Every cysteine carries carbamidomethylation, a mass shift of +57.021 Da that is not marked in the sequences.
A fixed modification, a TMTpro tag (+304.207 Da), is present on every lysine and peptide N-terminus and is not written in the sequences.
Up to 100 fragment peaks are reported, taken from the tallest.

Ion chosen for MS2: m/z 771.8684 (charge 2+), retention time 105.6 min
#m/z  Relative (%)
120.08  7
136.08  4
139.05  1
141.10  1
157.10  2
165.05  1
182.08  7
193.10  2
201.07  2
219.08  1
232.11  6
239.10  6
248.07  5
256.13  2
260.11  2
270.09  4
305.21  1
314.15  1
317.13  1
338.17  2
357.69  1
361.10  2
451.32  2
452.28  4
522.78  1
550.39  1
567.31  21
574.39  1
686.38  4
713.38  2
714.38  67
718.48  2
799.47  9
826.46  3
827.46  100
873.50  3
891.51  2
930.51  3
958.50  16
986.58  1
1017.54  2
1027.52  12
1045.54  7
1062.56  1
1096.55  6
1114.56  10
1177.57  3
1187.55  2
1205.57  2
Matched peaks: [(182.08, "y1+ +Y"), (239.10, "y2+ +G"), (338.17, "y3+ +V"), (452.28, "b1+ +F"), (567.31, "b2+ +D"), (714.38, "b3+ +F"), (827.46, "b4+ +L"), (958.50, "b5+ +M"), (1045.54, "b6+ +S"), (1205.57, "b7+ +C"), (1027.52, "b6-H2O+"), (1187.55, "b7-H2O+"), (686.38, "a3+"), (799.47, "a4+"), (930.51, "a5+"), (1017.54, "a6+"), (1177.57, "a7+"), (157.10, "int. VG"), (201.07, "int. MS-H2O"), (219.08, "int. MS"), (232.11, "int. CV-CO"), (248.07, "int. SC"), (260.11, "int. CV"), (317.13, "int. CVG"), (120.08, "immonium F"), (136.08, "immonium Y"), (305.21, "whole tag")]
Top candidate: FDFLMSCVGY
P(correct): 99%
Molecular formula: C65[13C]7H104N12[15N]2O19S2
Error: +0.2 ppm
Intensity explained: 85%
Cleavages seen: 9 of 9
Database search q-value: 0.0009
From protein: Sodium- and chloride-dependent GABA transporter 1 (Slc6a1, P23978)
Location: 51-60
Protein's organism: Rattus norvegicus
Neutral mass: 1541.722 Da

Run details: Biological source: Rattus norvegicus. Conditions of this sample: material: hippocampus; time: aged (70 weeks old at start); tmt mix: ethanol gavage and water gavage rats; fraction: 15. Digestion of the proteins employed trypsin. The instrument used was Q Exactive HF.